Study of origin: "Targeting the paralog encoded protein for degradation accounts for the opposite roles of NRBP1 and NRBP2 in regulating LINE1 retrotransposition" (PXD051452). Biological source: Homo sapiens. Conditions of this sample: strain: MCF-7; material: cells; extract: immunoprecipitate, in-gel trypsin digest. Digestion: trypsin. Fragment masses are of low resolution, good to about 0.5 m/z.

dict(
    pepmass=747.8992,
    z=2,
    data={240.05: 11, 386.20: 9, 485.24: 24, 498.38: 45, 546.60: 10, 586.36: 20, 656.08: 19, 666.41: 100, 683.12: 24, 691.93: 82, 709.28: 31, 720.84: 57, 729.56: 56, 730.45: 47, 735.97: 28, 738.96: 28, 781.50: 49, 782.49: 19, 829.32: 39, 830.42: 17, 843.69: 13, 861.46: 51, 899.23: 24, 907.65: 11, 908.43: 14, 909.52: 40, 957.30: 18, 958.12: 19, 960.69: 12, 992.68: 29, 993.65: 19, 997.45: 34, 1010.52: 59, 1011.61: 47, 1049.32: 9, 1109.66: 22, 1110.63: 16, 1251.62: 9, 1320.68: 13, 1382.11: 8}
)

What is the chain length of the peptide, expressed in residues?
It has 14 residues.

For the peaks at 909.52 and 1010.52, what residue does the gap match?
Difference 101.00, in line with threonine (T) (residue mass 101.05).

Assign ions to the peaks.
240.05 [b3-NH3], 386.20 [b4], 485.24 [b5], 498.38 [y4], 586.36 [b6], 666.41 [y6], 738.96 [precursor-H2O^2], 781.50 [y7], 782.49 [y7 13C], 829.32 [b8], 830.42 [b8 13C], 908.43 [b9-H2O], 909.52 [y8], 997.45 [b10], 1010.52 [y9], 1011.61 [y9 13C], 1109.66 [y10], 1110.63 [y10 13C], 1320.68 [b13]

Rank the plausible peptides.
{"GQAEVTQDPAPLLR": "confident"}

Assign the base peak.
m/z 666.41 is identified as y6, representing the last 6 residues (PAPLLR), charge 1+.

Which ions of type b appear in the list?
b4, b5, b6, b8, b10 and b13.